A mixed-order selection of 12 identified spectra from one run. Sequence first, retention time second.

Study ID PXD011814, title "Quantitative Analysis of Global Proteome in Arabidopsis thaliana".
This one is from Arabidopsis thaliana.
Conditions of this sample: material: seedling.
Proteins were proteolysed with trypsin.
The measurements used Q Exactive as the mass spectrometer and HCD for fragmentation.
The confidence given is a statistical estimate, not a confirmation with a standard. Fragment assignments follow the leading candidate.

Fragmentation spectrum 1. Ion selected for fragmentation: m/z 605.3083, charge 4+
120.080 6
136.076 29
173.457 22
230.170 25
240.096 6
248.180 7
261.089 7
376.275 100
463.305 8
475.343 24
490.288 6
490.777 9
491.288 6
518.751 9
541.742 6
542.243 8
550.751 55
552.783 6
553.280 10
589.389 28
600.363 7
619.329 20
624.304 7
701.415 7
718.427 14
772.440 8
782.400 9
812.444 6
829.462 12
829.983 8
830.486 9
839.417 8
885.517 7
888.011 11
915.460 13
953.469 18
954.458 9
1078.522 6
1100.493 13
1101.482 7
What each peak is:
m/z 376.275: y1+
m/z 475.343: y2+
m/z 589.389: y3+
m/z 718.427: y4+
m/z 490.288: b2+
m/z 619.329: b3+
m/z 782.400: b4+
m/z 839.417: b5+
m/z 1100.493: b7+
m/z 829.462: y5-NH3+
m/z 261.089: internal ME
m/z 136.076: immonium Y
m/z 230.170: intact tag
Candidate peptides:
#1 [TMT6plex]-LM[Oxidation]EYGNM[Oxidation]LVMEQENVK[TMT6plex] | 99%
Retention time: 27.8 min

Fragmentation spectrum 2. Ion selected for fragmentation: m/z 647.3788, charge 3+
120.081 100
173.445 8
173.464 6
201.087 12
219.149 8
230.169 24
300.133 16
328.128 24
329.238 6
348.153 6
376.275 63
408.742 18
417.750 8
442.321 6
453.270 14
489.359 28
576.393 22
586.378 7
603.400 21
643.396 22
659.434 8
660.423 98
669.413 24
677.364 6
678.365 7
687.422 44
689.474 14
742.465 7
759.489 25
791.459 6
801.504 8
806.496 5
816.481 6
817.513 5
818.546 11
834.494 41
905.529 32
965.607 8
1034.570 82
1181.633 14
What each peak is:
m/z 376.275: y1+
m/z 489.359: y2+
m/z 603.400: y3+
m/z 660.423: y4+
m/z 759.489: y5+
m/z 329.238: b1+
m/z 442.321: b2+
m/z 586.378: b4+
m/z 687.422: b5+
m/z 834.494: b6+
m/z 905.529: b7+
m/z 1034.570: b8+
m/z 1181.633: b9+
m/z 643.396: y4-NH3+
m/z 742.465: y5-NH3+
m/z 669.413: b5-H2O+
m/z 816.481: b6-H2O+
m/z 806.496: a6+
m/z 201.087: internal AE
m/z 348.153: internal FAE
m/z 120.081: immonium F
m/z 230.169: intact tag
Candidate peptides:
#1 [TMT6plex]-VLSGTFAEFVGNLK[TMT6plex] | 99%
Retention time: 36.0 min

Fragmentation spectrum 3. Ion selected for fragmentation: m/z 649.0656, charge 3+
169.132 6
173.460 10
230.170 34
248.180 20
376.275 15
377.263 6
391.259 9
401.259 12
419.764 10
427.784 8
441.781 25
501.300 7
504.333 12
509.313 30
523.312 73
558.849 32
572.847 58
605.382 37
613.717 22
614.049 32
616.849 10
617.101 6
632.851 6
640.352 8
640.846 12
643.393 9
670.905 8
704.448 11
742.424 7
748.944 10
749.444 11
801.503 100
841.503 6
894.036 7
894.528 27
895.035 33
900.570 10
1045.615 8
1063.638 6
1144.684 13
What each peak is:
m/z 376.275: y1+
m/z 504.333: y2+
m/z 605.382: y3+
m/z 704.448: y4+
m/z 801.503: y5+
m/z 401.259: y5++
m/z 900.570: y6+
m/z 1063.638: y7+
m/z 391.259: b3++
m/z 441.781: b4++
m/z 1045.615: b5+
m/z 523.312: b5++
m/z 1144.684: b6+
m/z 572.847: b6++
m/z 670.905: b8++
m/z 643.393: parent-NH3+++
m/z 230.170: intact tag
Candidate peptides:
#1 [TMT6plex]-GK[TMT6plex]HTYVPVTQK[TMT6plex] | 99%
Retention time: 15.4 min

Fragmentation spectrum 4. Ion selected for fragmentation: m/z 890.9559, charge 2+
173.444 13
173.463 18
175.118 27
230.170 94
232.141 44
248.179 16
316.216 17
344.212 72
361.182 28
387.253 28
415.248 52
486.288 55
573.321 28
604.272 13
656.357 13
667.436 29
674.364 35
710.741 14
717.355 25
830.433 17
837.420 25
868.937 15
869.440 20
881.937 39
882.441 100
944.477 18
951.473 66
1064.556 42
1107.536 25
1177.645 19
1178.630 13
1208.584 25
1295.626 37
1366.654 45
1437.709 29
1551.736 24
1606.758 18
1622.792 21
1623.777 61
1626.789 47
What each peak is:
m/z 175.118: y1+
m/z 232.141: y2+
m/z 361.182: y3+
m/z 604.272: y5+
m/z 717.355: y6+
m/z 830.433: y7+
m/z 944.477: y8+
m/z 1107.536: y9+
m/z 1208.584: y10+
m/z 1295.626: y11+
m/z 1366.654: y12+
m/z 1437.709: y13+
m/z 344.212: b1+
m/z 415.248: b2+
m/z 486.288: b3+
m/z 573.321: b4+
m/z 674.364: b5+
m/z 837.420: b6+
m/z 951.473: b7+
m/z 1064.556: b8+
m/z 1177.645: b9+
m/z 656.357: b5-H2O+
m/z 316.216: a1+
m/z 387.253: a2+
m/z 881.937: parent-H2O++
m/z 882.441: parent-NH3++
m/z 230.170: intact tag
Candidate peptides:
#1 [TMT6plex]-NAASTYNILNEEGR | 99%
Retention time: 23.1 min

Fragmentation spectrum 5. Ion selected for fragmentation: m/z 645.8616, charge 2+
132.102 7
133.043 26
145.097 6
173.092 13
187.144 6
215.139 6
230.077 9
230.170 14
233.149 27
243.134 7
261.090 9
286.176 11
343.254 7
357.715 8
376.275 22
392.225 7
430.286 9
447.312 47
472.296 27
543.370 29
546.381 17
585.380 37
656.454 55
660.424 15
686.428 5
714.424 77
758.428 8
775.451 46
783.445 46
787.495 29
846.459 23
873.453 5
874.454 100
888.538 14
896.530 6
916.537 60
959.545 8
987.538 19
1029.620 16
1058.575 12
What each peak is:
m/z 132.102: y1+
m/z 233.149: y2+
m/z 343.254: b1+
m/z 472.296: b2+
m/z 585.380: b3+
m/z 714.424: b4+
m/z 874.454: b5+
m/z 987.538: b6+
m/z 1058.575: b7+
m/z 215.139: y2-H2O+
m/z 286.176: y3-H2O+
m/z 686.428: a4+
m/z 846.459: a5+
m/z 959.545: a6+
m/z 133.043: immonium C(cam)
m/z 230.170: intact tag
Candidate peptides:
#1 [TMT6plex]-IEIEC[Carbamidomethyl]IATL | 99%
Retention time: 35.1 min

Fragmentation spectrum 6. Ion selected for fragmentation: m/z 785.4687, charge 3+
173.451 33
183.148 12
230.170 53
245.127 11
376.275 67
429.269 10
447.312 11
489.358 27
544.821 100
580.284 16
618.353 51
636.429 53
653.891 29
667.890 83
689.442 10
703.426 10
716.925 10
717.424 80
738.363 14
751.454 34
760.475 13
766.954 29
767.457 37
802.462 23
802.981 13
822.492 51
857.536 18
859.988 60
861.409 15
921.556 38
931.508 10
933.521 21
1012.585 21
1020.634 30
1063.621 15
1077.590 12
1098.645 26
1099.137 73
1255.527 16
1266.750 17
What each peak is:
m/z 376.275: y1+
m/z 489.358: y2+
m/z 636.429: y3+
m/z 751.454: y4+
m/z 822.492: y5+
m/z 921.556: y6+
m/z 1020.634: y7+
m/z 1266.750: y9+
m/z 544.821: b6++
m/z 618.353: b7++
m/z 667.890: b8++
m/z 717.424: b9++
m/z 766.954: b10++
m/z 859.988: b12++
m/z 933.521: b13++
m/z 230.170: intact tag
m/z 767.457: b10++ isotope
Candidate peptides:
#1 [TMT6plex]-GLSEK[TMT6plex]DFVVVADFIK[TMT6plex] | 99%
Retention time: 34.6 min

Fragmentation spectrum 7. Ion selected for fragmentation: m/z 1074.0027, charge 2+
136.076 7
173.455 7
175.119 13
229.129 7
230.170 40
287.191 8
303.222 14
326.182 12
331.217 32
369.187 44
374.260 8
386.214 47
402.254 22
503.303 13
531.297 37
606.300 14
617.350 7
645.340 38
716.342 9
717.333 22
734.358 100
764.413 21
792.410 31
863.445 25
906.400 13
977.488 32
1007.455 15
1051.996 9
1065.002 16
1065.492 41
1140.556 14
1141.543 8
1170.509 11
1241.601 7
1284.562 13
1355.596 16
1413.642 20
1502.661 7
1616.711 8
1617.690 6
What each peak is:
m/z 175.119: y1+
m/z 386.214: y4+
m/z 606.300: y6+
m/z 734.358: y7+
m/z 906.400: y9+
m/z 1007.455: y10+
m/z 1170.509: y11+
m/z 1284.562: y12+
m/z 1355.596: y13+
m/z 1502.661: y14+
m/z 1616.711: y15+
m/z 331.217: b1+
m/z 402.254: b2+
m/z 531.297: b3+
m/z 645.340: b4+
m/z 792.410: b5+
m/z 863.445: b6+
m/z 977.488: b7+
m/z 1140.556: b8+
m/z 1241.601: b9+
m/z 1413.642: b11+
m/z 369.187: y4-NH3+
m/z 717.333: y7-NH3+
m/z 303.222: a1+
m/z 374.260: a2+
m/z 503.303: a3+
m/z 764.413: a5+
m/z 1065.002: parent-H2O++
m/z 1065.492: parent-NH3++
m/z 136.076: immonium Y
m/z 230.170: intact tag
Candidate peptides:
#1 [TMT6plex]-TAENFANYTGDQGYPGGR | 99%
Retention time: 22.4 min

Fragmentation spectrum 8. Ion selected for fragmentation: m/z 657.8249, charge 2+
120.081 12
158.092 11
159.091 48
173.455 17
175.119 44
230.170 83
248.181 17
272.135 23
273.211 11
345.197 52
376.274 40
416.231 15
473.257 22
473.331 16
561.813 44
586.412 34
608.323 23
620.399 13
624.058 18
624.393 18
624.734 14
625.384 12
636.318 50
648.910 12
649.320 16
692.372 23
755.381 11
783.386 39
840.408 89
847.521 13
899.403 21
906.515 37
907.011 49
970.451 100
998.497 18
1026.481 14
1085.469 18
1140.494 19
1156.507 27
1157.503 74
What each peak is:
m/z 175.119: y1+
m/z 970.451: y8+
m/z 345.197: b1+
m/z 416.231: b2+
m/z 473.257: b3+
m/z 636.318: b4+
m/z 783.386: b5+
m/z 840.408: b6+
m/z 1026.481: b7+
m/z 158.092: y1-NH3+
m/z 272.135: y2-NH3+
m/z 608.323: a4+
m/z 998.497: a7+
m/z 120.081: immonium F
m/z 159.091: immonium W
m/z 230.170: intact tag
Candidate peptides:
#1 [TMT6plex]-DAGYFGWNR | 99%
Retention time: 26.3 min

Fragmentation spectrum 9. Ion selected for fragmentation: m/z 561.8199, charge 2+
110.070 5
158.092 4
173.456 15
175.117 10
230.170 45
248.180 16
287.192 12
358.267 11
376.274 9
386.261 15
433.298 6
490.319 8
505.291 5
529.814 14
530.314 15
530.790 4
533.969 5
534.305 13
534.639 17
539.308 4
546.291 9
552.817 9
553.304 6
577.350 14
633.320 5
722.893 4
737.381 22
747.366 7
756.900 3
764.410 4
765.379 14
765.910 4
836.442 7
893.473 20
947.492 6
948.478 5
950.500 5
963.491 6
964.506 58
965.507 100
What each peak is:
m/z 376.274: y1+
m/z 433.298: y2+
m/z 490.319: y3+
m/z 577.350: y4+
m/z 737.381: y5+
m/z 287.192: b1+
m/z 386.261: b2+
m/z 546.291: b3+
m/z 633.320: b4+
m/z 747.366: b6+
m/z 358.267: a2+
m/z 552.817: parent-H2O++
m/z 553.304: parent-NH3++
m/z 230.170: intact tag
Candidate peptides:
#1 [TMT6plex]-GVC[Carbamidomethyl]SGGK[TMT6plex] | 99%
Retention time: 13.0 min

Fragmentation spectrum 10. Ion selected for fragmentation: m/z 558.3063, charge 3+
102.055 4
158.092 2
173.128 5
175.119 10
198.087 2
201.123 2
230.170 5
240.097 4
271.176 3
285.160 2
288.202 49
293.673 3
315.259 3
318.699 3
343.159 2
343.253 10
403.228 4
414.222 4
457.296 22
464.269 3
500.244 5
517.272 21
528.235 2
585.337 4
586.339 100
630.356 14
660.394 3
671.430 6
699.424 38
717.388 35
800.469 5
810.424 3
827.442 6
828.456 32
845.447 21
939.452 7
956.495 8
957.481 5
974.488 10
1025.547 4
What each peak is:
m/z 175.119: y1+
m/z 288.202: y2+
m/z 403.228: y3+
m/z 517.272: y4+
m/z 630.356: y5+
m/z 717.388: y6+
m/z 845.447: y7+
m/z 974.488: y8+
m/z 343.253: b1+
m/z 457.296: b2+
m/z 586.339: b3+
m/z 699.424: b4+
m/z 158.092: y1-NH3+
m/z 271.176: y2-NH3+
m/z 500.244: y4-NH3+
m/z 827.442: y7-H2O+
m/z 414.222: y7-H2O++
m/z 1025.547: b7-H2O+
m/z 315.259: a1+
m/z 671.430: a4+
m/z 173.128: internal SI-CO
m/z 201.123: internal SI
m/z 343.159: internal IND
m/z 102.055: immonium E
m/z 230.170: intact tag
Candidate peptides:
#1 [TMT6plex]-INELEQSINDLR | 99%
Retention time: 32.3 min

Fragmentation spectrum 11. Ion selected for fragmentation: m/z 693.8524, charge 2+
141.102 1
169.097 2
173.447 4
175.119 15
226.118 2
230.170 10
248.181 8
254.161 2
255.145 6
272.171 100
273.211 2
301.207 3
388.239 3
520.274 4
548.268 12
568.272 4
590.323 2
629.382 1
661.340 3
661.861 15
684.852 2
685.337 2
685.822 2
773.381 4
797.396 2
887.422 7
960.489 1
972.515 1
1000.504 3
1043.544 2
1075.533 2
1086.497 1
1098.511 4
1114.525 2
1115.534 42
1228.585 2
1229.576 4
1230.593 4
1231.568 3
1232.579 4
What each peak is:
m/z 175.119: y1+
m/z 272.171: y2+
m/z 1086.497: y9+
m/z 301.207: b1+
m/z 388.239: b2+
m/z 548.268: b3+
m/z 773.381: b5+
m/z 887.422: b6+
m/z 1000.504: b7+
m/z 1115.534: b8+
m/z 254.161: y2-H2O+
m/z 255.145: y2-NH3+
m/z 1098.511: b8-NH3+
m/z 273.211: a1+
m/z 520.274: a3+
m/z 972.515: a7+
m/z 684.852: parent-H2O++
m/z 685.337: parent-NH3++
m/z 226.118: internal PQ
m/z 568.272: internal PQNID
m/z 230.170: intact tag
Candidate peptides:
#1 [TMT6plex]-ASC[Carbamidomethyl]PQNIDPR | 99%
Retention time: 14.5 min

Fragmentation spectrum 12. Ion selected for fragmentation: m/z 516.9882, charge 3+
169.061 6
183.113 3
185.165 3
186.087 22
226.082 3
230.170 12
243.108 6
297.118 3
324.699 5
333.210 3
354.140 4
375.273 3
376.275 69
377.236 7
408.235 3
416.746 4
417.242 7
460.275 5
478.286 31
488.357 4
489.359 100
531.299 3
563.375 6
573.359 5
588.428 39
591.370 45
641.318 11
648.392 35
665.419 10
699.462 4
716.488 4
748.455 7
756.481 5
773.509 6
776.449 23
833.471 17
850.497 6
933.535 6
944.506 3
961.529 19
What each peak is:
m/z 376.275: y1+
m/z 489.359: y2+
m/z 588.428: y3+
m/z 716.488: y4+
m/z 773.509: y5+
m/z 377.236: b1+
m/z 478.286: b2+
m/z 591.370: b3+
m/z 648.392: b4+
m/z 776.449: b5+
m/z 833.471: b6+
m/z 961.529: b7+
m/z 699.462: y4-NH3+
m/z 756.481: y5-NH3+
m/z 460.275: b2-H2O+
m/z 573.359: b3-H2O+
m/z 944.506: b7-NH3+
m/z 563.375: a3+
m/z 748.455: a5+
m/z 933.535: a7+
m/z 186.087: internal GQ
m/z 243.108: internal GQG
m/z 230.170: intact tag
Candidate peptides:
#1 [TMT6plex]-FTLGQGQVIK[TMT6plex] | 99%
Retention time: 27.1 min